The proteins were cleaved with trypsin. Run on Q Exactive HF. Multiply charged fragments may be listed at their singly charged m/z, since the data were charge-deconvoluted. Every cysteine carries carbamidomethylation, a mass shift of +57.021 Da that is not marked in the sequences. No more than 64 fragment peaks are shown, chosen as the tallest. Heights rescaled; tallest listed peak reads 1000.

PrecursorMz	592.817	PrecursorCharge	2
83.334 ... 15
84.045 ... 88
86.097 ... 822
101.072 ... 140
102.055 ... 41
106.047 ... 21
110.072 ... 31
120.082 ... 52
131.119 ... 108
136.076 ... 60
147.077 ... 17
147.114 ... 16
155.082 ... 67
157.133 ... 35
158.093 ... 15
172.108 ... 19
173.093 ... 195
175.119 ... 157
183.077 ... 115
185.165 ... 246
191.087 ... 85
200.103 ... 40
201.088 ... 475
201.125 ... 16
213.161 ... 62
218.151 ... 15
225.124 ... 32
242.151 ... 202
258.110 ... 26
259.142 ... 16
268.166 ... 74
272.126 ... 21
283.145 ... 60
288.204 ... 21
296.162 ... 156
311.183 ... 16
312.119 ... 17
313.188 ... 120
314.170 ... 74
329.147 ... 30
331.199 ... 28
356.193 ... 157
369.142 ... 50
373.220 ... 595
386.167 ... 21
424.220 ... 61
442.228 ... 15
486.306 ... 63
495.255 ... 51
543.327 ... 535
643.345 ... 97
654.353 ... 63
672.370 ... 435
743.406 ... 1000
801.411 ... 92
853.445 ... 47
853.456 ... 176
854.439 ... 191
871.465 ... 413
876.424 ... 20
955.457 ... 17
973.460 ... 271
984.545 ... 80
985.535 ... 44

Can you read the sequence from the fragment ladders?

Precursor: m/z 592.817; charge: 2+; neutral mass: 1183.619 Da.

y ladder, starting at 19.018 for water plus a proton, read from the C-terminus:
y1 175.119: +156.101 = R
y3 373.220: +198.101 = a gap that may be P + T (this step gives no order)
y4 486.306: +113.086 = L/I
y5 543.327: +57.021 = G
y6 672.370: +129.043 = E
y7 743.406: +71.036 = A
y8 871.465: +128.059 = Q
y9 984.545: +113.080 = L/I
Last y ion to whole peptide (MH+): 200.08 = a gap that may be A + E (this step gives no order)

b series, read from the N-terminus, starting from a proton (1.007):
b2 201.088: +200.081 = a gap that may be A + E (this step gives no order)
b3 314.170: +113.082 = L/I
b4 442.228: +128.058 = Q

Putting the steps together: <gap 200.081>LQAEGL<gap 198.101>R. This is not a full sequence. I and L are not distinguished.

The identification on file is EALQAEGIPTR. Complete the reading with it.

The gap of 200.081 is EA, calculated 200.080.
The gap of 198.101 is PT, calculated 198.100.
The whole peptide comes to 1183.620 Da, against 1183.619 measured.

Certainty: 0.99
Peak identities: 84.05 immonium E-18, 86.10 immonium L/I, 101.07 immonium Q, 102.06 a(1), 158.09 y(1)-17, 172.11 int QA-28, 173.09 a(2), 175.12 y(1), 183.08 b(2)-18, 200.10 int QA, 201.09 b(2), 242.15 int LQ, 258.11 int AEG, 259.14 y(2)-17, 268.17 int GIP, 296.16 b(3)-18, 313.19 int ALQ, 314.17 b(3), 329.15 int QAE, 356.19 y(3)-17, 373.22 y(3), 386.17 int QAEG, 424.22 b(4)-18, 442.23 b(4), 486.31 y(4), 495.26 b(5)-18, 543.33 y(5), 654.35 y(6)-18, 672.37 y(6), 743.41 y(7), 853.46 y(8)-18, 854.44 y(8)-17, 871.47 y(8), 984.55 y(9)